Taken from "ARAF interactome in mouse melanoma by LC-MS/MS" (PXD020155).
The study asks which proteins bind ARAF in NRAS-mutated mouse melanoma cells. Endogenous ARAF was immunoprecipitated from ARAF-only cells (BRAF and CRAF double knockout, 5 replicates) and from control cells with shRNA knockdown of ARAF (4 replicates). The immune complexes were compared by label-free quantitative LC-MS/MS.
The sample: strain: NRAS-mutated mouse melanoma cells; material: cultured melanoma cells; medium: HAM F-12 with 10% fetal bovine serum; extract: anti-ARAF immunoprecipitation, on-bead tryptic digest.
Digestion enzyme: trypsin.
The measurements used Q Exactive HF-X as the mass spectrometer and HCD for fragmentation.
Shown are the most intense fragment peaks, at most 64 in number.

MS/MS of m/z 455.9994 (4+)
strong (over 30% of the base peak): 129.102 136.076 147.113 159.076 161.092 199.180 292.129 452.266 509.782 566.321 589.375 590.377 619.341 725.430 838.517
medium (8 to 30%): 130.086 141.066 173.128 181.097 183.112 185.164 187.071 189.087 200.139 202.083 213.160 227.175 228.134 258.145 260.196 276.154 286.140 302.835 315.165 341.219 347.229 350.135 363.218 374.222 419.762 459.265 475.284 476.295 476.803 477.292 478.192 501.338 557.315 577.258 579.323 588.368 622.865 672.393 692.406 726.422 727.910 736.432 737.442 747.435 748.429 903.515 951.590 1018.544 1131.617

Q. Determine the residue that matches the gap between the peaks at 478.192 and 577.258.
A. Between the peaks lies a gap of 99.066, matching valine (V), for which the residue mass is 99.068.

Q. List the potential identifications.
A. DAYQVILDGVKGGTKEK (prob. 0.99)

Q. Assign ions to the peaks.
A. {"y1-H2O": 129.102, "y1-NH3": 130.086, "immonium Y": 136.076, "y1": 147.113, "a2": 159.076, "int. VI-CO": 185.164, "b2": 187.071, "int. IL-CO": 199.180, "int. QV-CO": 200.139, "int. VI": 213.160, "int. IL": 227.175, "int. QV": 228.134, "y2-H2O": 258.145, "y2": 276.154, "int. LDG": 286.140, "int. YQ": 292.129, "int. QVI": 341.219, "b3": 350.135, "y7++": 374.222, "y9++": 452.266, "b4": 478.192, "y10++": 509.782, "y11-H2O++": 557.315, "y11++": 566.321, "b5": 577.258, "y6": 619.341, "y12++": 622.865, "y13++": 672.393, "y14-NH3++": 727.910, "y14++": 736.432, "y7": 747.435, "y9": 903.515, "y10": 1018.544, "y11": 1131.617}

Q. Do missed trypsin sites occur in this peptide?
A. The count is 2, after K11 and K15.